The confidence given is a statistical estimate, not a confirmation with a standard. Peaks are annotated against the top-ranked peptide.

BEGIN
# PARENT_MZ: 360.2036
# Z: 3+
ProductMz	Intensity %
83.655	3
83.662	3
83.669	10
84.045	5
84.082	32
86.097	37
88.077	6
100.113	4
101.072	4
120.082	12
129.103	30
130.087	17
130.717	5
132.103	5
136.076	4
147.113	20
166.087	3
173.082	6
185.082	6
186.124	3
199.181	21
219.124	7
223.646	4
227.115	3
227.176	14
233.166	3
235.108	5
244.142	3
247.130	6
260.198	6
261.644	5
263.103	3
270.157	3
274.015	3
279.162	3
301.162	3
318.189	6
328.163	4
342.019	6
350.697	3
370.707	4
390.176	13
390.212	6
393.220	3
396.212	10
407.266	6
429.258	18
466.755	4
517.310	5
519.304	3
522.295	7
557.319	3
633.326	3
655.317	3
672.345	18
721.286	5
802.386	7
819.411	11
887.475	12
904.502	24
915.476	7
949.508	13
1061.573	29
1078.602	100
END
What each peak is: y1 +K at 147.113 | y2 +L at 260.198 | y3 +F at 407.266 | y4 +D at 522.295 | b2 +SR at 244.142 | b3 +G at 301.162 | b4 +K at 429.258 | b5 +Q at 557.319 | b5²⁺ at 279.162 | b6 +D at 672.345 | b7 +F at 819.411 | b8²⁺ +L at 466.755 | y1-H2O at 129.103 | y1-NH3 at 130.087 | y5-NH3 at 633.326 | b2-NH3 at 227.115 | b5-H2O²⁺ at 270.157 | b6-NH3 at 655.317 | b6-NH3²⁺ at 328.163 | b7-NH3 at 802.386 | b8-NH3 at 915.476 | precursor at 1078.602 | immonium Q-NH3 at 84.045 | immonium K-NH3 at 84.082 | immonium L/I at 86.097 | immonium Q at 101.072 | immonium F at 120.082
Sequence: SRGKQDFLK (99%)
Molecular formula: C47H79N15O14
Mass error: -3.8 ppm
Share of listed intensity explained: 58%
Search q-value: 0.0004
Observed mass: 1077.589 Da
Stretches of unproven order: S1-R2

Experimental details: In terms of species, the sample is from Homo sapiens. About 98 million thawed leukemic blasts were snap-frozen. MHC class I peptides were immunopurified and analysed by label-free LC-MS/MS on a Q Exactive HF, mostly in two technical replicates per sample. Sample details: material: xenograft tumor from NSG mouse; clinical group: acute myeloid leukemia; extract: MHC class I peptides. Protease digestion: not performed. The mass spectrometer was Q Exactive HF.